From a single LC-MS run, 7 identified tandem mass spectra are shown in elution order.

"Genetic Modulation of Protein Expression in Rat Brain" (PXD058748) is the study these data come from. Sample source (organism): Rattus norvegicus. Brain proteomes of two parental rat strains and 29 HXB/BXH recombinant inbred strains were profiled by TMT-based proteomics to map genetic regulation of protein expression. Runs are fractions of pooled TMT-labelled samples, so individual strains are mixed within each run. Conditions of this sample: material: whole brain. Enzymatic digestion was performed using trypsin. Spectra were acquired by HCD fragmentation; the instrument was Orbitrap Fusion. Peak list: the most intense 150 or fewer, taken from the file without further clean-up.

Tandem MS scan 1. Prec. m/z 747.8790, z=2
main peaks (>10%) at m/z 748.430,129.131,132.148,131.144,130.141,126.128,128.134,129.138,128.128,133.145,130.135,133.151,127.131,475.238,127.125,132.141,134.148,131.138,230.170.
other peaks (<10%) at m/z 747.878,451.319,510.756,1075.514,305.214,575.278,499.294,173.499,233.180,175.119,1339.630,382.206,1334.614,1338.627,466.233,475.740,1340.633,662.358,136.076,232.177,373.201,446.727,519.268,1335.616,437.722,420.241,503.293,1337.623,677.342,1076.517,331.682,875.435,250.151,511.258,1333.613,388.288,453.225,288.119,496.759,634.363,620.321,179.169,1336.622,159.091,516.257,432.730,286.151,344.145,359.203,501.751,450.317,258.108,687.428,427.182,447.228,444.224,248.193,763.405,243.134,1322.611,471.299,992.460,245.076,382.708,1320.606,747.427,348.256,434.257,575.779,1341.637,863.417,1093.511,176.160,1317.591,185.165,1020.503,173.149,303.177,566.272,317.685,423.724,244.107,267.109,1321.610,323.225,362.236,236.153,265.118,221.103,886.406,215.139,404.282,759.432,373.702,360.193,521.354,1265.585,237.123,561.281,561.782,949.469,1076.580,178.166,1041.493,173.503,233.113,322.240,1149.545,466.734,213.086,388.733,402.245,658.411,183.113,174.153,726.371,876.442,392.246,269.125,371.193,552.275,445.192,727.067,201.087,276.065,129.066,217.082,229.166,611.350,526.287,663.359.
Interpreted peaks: 126.128 is tag reporter; 127.125 is tag reporter; 127.131 is tag reporter; 128.128 is tag reporter; 128.134 is tag reporter; 129.131 is tag reporter; 129.138 is tag reporter; 130.135 is tag reporter; 130.141 is tag reporter; 131.138 is tag reporter; 131.144 is tag reporter; 132.141 is tag reporter; 132.148 is tag reporter; 133.145 is tag reporter; 133.151 is tag reporter; 134.148 is tag reporter; 159.091 is immonium W; 175.119 is y1; 286.151 is y2-NH3; 303.177 is y2; 305.214 is intact tag; 392.246 is a1; 402.245 is y3; 420.241 is b1; 503.293 is y4; 620.321 is b3; 677.342 is b4; 747.878 is parent++; 863.417 is b5; 875.435 is y7; 876.442 is y7 isotope; 992.460 is b6; 1075.514 is y9; 1076.517 is y9 isotope; 1093.511 is b7
Match: [TMTpro]-DAEGWETVQR (probable)
Explained intensity: 57%
Cleavages seen: 8 of 9
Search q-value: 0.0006

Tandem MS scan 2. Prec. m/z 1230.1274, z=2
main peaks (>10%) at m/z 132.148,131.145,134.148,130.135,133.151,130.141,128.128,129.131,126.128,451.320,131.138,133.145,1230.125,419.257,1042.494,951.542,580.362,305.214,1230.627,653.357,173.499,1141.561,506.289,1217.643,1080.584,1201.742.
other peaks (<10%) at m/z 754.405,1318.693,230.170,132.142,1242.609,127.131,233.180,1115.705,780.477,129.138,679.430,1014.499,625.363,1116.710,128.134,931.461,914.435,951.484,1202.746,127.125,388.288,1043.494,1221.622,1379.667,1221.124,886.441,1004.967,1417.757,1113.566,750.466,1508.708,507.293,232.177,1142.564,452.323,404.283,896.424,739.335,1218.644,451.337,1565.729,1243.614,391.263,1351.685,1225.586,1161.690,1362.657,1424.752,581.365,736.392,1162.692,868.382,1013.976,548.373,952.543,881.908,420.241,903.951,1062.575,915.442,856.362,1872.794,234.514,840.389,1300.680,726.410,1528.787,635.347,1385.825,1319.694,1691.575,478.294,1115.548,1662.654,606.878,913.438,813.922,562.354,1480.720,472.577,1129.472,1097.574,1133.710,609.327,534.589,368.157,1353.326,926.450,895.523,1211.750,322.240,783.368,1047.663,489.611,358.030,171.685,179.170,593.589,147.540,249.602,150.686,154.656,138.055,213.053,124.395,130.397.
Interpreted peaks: 126.128 is tag reporter; 127.125 is tag reporter; 127.131 is tag reporter; 128.128 is tag reporter; 128.134 is tag reporter; 129.131 is tag reporter; 129.138 is tag reporter; 130.135 is tag reporter; 130.141 is tag reporter; 131.138 is tag reporter; 131.145 is tag reporter; 132.142 is tag reporter; 132.148 is tag reporter; 133.145 is tag reporter; 133.151 is tag reporter; 134.148 is tag reporter; 305.214 is intact tag; 368.157 is int. THE; 391.263 is a1; 419.257 is b1; 451.320 is y1; 452.323 is y1 isotope; 478.294 is a2; 506.289 is b2; 507.293 is b2 isotope; 562.354 is y2-H2O; 580.362 is y2; 581.365 is y2 isotope; 609.327 is y8++; 625.363 is a3; 635.347 is b3-H2O; 653.357 is b3; 679.430 is y3; 726.410 is a4; 736.392 is b4-H2O; 754.405 is b4; 780.477 is y4; 783.368 is b11++; 840.389 is b12++; 881.908 is b13-H2O++; 886.441 is a5; 896.424 is b5-H2O; 903.951 is y13++; 914.435 is b5; 915.442 is b5 isotope; 951.542 is y6; 952.543 is y6 isotope; 1004.967 is b15++; 1014.499 is a6; 1042.494 is b6; 1043.494 is b6 isotope; 1062.575 is y7-H2O; 1080.584 is y7; 1113.566 is a7; 1141.561 is b7; 1142.564 is b7 isotope; 1217.643 is y8; 1218.644 is y8 isotope; 1221.124 is parent-H2O++; 1221.622 is parent-H2O++ isotope; 1225.586 is b8-NH3; 1230.125 is parent++; 1230.627 is parent++ isotope; 1242.609 is b8; 1243.614 is b8 isotope; 1300.680 is y9-H2O; 1318.693 is y9; 1319.694 is y9 isotope; 1379.667 is b9; 1417.757 is y10; 1480.720 is a10; 1508.708 is b10; 1528.787 is y11-NH3; 1565.729 is b11
Match: [TMTpro]-NSFTC[Carbamidomethyl]QVTHEGNTVEK[TMTpro] (secure)
Explained intensity: 85%
Cleavages seen: 15 of 15
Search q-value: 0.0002

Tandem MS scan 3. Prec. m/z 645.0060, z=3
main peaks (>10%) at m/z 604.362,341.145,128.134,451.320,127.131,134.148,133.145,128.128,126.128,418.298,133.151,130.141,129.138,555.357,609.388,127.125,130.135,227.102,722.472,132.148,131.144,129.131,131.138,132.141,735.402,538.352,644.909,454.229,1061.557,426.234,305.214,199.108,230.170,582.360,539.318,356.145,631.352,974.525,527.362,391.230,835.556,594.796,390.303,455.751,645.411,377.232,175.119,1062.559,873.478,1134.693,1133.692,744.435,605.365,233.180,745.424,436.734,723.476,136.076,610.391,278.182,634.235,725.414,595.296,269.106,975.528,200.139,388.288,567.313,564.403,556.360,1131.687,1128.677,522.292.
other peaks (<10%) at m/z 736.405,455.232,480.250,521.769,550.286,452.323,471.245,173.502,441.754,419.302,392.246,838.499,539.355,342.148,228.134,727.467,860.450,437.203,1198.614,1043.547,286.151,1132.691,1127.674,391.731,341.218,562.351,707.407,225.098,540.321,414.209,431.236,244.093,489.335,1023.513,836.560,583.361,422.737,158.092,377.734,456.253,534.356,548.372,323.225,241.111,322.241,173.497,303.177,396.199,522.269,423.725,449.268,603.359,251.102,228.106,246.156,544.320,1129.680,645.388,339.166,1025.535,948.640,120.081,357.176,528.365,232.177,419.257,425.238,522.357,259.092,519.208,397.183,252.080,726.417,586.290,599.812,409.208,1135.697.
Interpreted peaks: 126.128 is tag reporter; 127.125 is tag reporter; 127.131 is tag reporter; 128.128 is tag reporter; 128.134 is tag reporter; 129.131 is tag reporter; 129.138 is tag reporter; 130.135 is tag reporter; 130.141 is tag reporter; 131.138 is tag reporter; 131.144 is tag reporter; 132.141 is tag reporter; 132.148 is tag reporter; 133.145 is tag reporter; 133.151 is tag reporter; 134.148 is tag reporter; 158.092 is y1-NH3; 175.119 is y1; 286.151 is y2-NH3; 303.177 is y2; 305.214 is intact tag; 390.303 is a1; 414.209 is y3-NH3; 418.298 is b1; 419.302 is b1 isotope; 431.236 is y3; 436.734 is b5++; 471.245 is b6-H2O++; 480.250 is b6++; 489.335 is b2; 521.769 is b7-H2O++; 522.269 is b7-H2O++ isotope; 544.320 is y4; 586.290 is b8-H2O++; 599.812 is y10++; 604.362 is b3; 605.365 is b3 isotope; 631.352 is y5; 707.407 is a4; 735.402 is b4; 736.405 is b4 isotope; 744.435 is y6; 873.478 is y7; 974.525 is y8; 975.528 is y8 isotope; 1043.547 is y9-H2O; 1061.557 is y9; 1062.559 is y9 isotope; 1198.614 is y10
Match: [TMTpro]-LADMHSTEISLQQR (secure)
Explained intensity: 53%
Cleavages seen: 13 of 13
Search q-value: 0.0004

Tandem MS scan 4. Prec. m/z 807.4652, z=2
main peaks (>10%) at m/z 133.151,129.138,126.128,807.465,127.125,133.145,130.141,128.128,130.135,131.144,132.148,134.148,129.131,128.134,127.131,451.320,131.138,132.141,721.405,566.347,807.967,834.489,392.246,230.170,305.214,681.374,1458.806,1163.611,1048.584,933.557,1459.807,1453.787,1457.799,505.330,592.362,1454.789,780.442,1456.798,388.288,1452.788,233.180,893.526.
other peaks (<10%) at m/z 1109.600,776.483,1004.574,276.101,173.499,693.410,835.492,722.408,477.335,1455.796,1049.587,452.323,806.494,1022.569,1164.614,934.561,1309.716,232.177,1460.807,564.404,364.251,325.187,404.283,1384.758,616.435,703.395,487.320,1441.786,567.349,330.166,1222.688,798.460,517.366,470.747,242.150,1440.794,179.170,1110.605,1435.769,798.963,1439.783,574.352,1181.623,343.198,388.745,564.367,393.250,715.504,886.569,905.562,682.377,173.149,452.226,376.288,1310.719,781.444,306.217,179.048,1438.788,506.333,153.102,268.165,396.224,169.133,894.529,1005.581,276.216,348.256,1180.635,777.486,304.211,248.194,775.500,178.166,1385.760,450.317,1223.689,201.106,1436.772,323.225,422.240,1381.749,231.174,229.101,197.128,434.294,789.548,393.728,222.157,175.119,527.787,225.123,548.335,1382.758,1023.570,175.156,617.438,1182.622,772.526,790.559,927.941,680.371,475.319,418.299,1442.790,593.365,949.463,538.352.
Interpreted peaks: 126.128 is tag reporter; 127.125 is tag reporter; 127.131 is tag reporter; 128.128 is tag reporter; 128.134 is tag reporter; 129.131 is tag reporter; 129.138 is tag reporter; 130.135 is tag reporter; 130.141 is tag reporter; 131.138 is tag reporter; 131.144 is tag reporter; 132.141 is tag reporter; 132.148 is tag reporter; 133.145 is tag reporter; 133.151 is tag reporter; 134.148 is tag reporter; 305.214 is intact tag; 306.217 is intact tag isotope; 330.166 is int. LSE; 364.251 is a1; 392.246 is b1; 393.250 is b1 isotope; 434.294 is y1-NH3; 451.320 is y1; 452.323 is y1 isotope; 477.335 is a2; 487.320 is b2-H2O; 505.330 is b2; 506.333 is b2 isotope; 548.335 is y2-H2O; 564.367 is a3; 566.347 is y2; 567.349 is y2 isotope; 574.352 is b3-H2O; 592.362 is b3; 593.365 is b3 isotope; 681.374 is y3; 682.377 is y3 isotope; 693.410 is a4; 703.395 is b4-H2O; 721.405 is b4; 722.408 is b4 isotope; 780.442 is y4; 781.444 is y4 isotope; 798.460 is parent-H2O++; 798.963 is parent-H2O++ isotope; 806.494 is a5; 807.465 is parent++; 807.967 is parent++ isotope; 834.489 is b5; 835.492 is b5 isotope; 893.526 is y5; 894.529 is y5 isotope; 905.562 is a6; 933.557 is b6; 934.561 is b6 isotope; 1022.569 is y6; 1023.570 is y6 isotope; 1048.584 is b7; 1049.587 is b7 isotope; 1109.600 is y7; 1110.605 is y7 isotope; 1163.611 is b8; 1164.614 is b8 isotope; 1222.688 is y8; 1223.689 is y8 isotope
Match: [TMTpro]-SLSELVDDK[TMTpro] (secure)
Explained intensity: 83%
Cleavages seen: 8 of 8
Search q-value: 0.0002

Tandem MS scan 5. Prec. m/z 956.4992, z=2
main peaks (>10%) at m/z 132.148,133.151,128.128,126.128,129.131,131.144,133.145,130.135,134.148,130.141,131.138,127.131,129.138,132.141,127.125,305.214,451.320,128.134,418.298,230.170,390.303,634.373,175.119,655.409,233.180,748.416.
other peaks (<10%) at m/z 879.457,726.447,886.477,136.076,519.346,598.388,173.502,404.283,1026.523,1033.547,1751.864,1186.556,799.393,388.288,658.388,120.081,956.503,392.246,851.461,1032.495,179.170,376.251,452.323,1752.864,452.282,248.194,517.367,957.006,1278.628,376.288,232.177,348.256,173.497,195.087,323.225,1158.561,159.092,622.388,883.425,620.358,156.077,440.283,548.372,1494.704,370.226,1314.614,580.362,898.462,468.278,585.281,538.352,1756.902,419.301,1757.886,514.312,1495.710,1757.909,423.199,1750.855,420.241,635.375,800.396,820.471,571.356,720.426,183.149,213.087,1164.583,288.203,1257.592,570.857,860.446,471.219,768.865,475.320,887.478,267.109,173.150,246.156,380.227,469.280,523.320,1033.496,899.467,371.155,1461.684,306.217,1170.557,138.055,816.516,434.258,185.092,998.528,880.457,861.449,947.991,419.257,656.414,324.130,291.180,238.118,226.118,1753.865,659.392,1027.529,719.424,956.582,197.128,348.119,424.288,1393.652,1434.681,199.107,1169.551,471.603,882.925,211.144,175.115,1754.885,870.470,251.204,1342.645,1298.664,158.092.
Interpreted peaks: 120.081 is immonium F; 126.128 is tag reporter; 127.125 is tag reporter; 127.131 is tag reporter; 128.128 is tag reporter; 128.134 is tag reporter; 129.131 is tag reporter; 129.138 is tag reporter; 130.135 is tag reporter; 130.141 is tag reporter; 131.138 is tag reporter; 131.144 is tag reporter; 132.141 is tag reporter; 132.148 is tag reporter; 133.145 is tag reporter; 133.151 is tag reporter; 134.148 is tag reporter; 305.214 is intact tag; 306.217 is intact tag isotope; 390.303 is a1; 418.298 is b1; 419.301 is b1 isotope; 451.320 is y1; 452.323 is y1 isotope; 519.346 is b2; 598.388 is y2; 634.373 is b3; 635.375 is b3 isotope; 655.409 is y3; 656.414 is y3 isotope; 720.426 is a4; 726.447 is y4; 748.416 is b4; 851.461 is a5; 879.457 is b5; 880.457 is b5 isotope; 886.477 is y5; 887.478 is y5 isotope; 947.991 is parent-NH3++; 956.503 is parent++; 957.006 is parent++ isotope; 998.528 is a6; 1026.523 is b6; 1027.529 is b6 isotope; 1033.547 is y6; 1158.561 is a7; 1164.583 is y7; 1186.556 is b7; 1257.592 is b8; 1278.628 is y8; 1314.614 is b9; 1393.652 is y9; 1461.684 is b10; 1494.704 is y10; 1495.710 is y10 isotope
Match: [TMTpro]-ITDNMFC[Carbamidomethyl]AGFK[TMTpro] (secure)
Explained intensity: 82%
Cleavages seen: 10 of 10
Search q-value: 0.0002

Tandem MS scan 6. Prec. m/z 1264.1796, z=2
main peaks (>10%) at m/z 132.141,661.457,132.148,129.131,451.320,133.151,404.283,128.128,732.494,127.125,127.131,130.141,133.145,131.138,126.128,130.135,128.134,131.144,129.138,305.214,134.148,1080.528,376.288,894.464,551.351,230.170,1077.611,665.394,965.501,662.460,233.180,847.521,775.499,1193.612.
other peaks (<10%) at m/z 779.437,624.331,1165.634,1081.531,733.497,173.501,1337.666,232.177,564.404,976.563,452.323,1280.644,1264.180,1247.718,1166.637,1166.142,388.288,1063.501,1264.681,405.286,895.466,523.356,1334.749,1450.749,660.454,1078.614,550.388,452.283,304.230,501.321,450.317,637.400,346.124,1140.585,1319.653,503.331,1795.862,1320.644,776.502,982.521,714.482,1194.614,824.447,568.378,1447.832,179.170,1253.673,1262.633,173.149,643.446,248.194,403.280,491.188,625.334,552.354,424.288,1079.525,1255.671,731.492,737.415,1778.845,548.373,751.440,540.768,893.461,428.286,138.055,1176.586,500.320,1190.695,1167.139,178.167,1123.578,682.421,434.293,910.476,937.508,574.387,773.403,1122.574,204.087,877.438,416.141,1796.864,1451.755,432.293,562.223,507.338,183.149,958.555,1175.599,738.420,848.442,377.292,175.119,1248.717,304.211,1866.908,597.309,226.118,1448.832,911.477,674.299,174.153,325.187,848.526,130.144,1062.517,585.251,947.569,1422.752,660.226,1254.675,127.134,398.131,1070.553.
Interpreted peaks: 126.128 is tag reporter; 127.125 is tag reporter; 127.131 is tag reporter; 127.134 is tag reporter; 128.128 is tag reporter; 128.134 is tag reporter; 129.131 is tag reporter; 129.138 is tag reporter; 130.135 is tag reporter; 130.141 is tag reporter; 130.144 is tag reporter; 131.138 is tag reporter; 131.144 is tag reporter; 132.141 is tag reporter; 132.148 is tag reporter; 133.145 is tag reporter; 133.151 is tag reporter; 134.148 is tag reporter; 305.214 is intact tag; 346.124 is int. TED; 376.288 is a1; 377.292 is a1 isotope; 404.283 is b1; 405.286 is b1 isotope; 416.141 is int. NDAD; 434.293 is y1-NH3; 451.320 is y1; 452.323 is y1 isotope; 491.188 is int. FNND; 523.356 is a2; 551.351 is b2; 552.354 is b2 isotope; 564.404 is y2; 637.400 is a3; 643.446 is y3-H2O; 661.457 is y3; 662.460 is y3 isotope; 665.394 is b3; 714.482 is y4-H2O; 732.494 is y4; 733.497 is y4 isotope; 751.440 is a4; 779.437 is b4; 847.521 is y5; 848.526 is y5 isotope; 877.438 is b5-NH3; 894.464 is b5; 895.466 is b5 isotope; 937.508 is a6; 958.555 is y6-H2O; 965.501 is b6; 976.563 is y6; 1062.517 is b7-H2O; 1063.501 is b7-NH3; 1077.611 is y7; 1078.614 is y7 isotope; 1080.528 is b7; 1081.531 is b7 isotope; 1175.599 is b8-H2O; 1176.586 is b8-NH3; 1190.695 is y8; 1193.612 is b8; 1194.614 is b8 isotope; 1247.718 is y9; 1248.717 is y9 isotope; 1255.671 is parent-NH3++; 1264.180 is parent++; 1264.681 is parent++ isotope; 1280.644 is b9; 1319.653 is b10-H2O; 1334.749 is y10; 1337.666 is b10; 1422.752 is a11; 1447.832 is y11; 1448.832 is y11 isotope; 1450.749 is b11; 1451.755 is b11 isotope; 1778.845 is b14-NH3; 1795.862 is b14; 1796.864 is b14 isotope; 1866.908 is b15
Match: [TMTpro]-VFNNDADLSGITEDAPLK[TMTpro] (secure)
Explained intensity: 88%
Cleavages seen: 17 of 17
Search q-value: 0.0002

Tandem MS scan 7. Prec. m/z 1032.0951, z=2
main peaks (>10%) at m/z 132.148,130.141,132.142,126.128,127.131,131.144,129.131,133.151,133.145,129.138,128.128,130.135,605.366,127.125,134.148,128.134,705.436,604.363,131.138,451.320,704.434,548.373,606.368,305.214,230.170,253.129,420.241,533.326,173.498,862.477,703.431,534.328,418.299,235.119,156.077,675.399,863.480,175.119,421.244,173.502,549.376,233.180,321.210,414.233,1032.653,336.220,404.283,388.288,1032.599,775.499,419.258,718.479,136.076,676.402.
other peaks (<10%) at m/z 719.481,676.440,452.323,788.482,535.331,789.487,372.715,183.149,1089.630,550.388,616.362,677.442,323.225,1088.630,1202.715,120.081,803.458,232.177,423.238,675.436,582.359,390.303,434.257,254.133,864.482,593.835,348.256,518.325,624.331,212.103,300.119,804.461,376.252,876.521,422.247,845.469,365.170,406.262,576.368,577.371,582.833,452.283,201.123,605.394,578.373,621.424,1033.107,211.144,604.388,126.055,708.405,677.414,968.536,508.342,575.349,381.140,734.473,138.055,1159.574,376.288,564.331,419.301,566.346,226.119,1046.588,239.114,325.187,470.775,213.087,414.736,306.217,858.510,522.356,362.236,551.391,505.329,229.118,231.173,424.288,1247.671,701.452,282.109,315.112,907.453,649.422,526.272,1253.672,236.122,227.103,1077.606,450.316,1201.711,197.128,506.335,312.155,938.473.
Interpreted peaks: 126.128 is tag reporter; 127.125 is tag reporter; 127.131 is tag reporter; 128.128 is tag reporter; 128.134 is tag reporter; 129.131 is tag reporter; 129.138 is tag reporter; 130.135 is tag reporter; 130.141 is tag reporter; 131.138 is tag reporter; 131.144 is tag reporter; 132.142 is tag reporter; 132.148 is tag reporter; 133.145 is tag reporter; 133.151 is tag reporter; 134.148 is tag reporter; 305.214 is intact tag; 306.217 is intact tag isotope; 315.112 is int. PGC[Carbamidomethyl]; 325.187 is int. GLPG; 390.303 is a1; 418.299 is b1; 419.301 is b1 isotope; 451.320 is y1; 452.323 is y1 isotope; 505.329 is a2; 533.326 is b2; 548.373 is y2; 549.376 is y2 isotope; 576.368 is a3; 604.363 is b3; 675.399 is b4; 676.402 is b4 isotope; 708.405 is y3; 788.482 is b5; 789.487 is b5 isotope; 862.477 is y5; 863.480 is y5 isotope; 864.482 is y5 2nd isotope; 1088.630 is b9; 1089.630 is b9 isotope; 1201.711 is b10
Match: [TMTpro]-LDAALSGVGLPGC[Carbamidomethyl]PK[TMTpro] (secure)
Explained intensity: 62%
Cleavages seen: 10 of 14
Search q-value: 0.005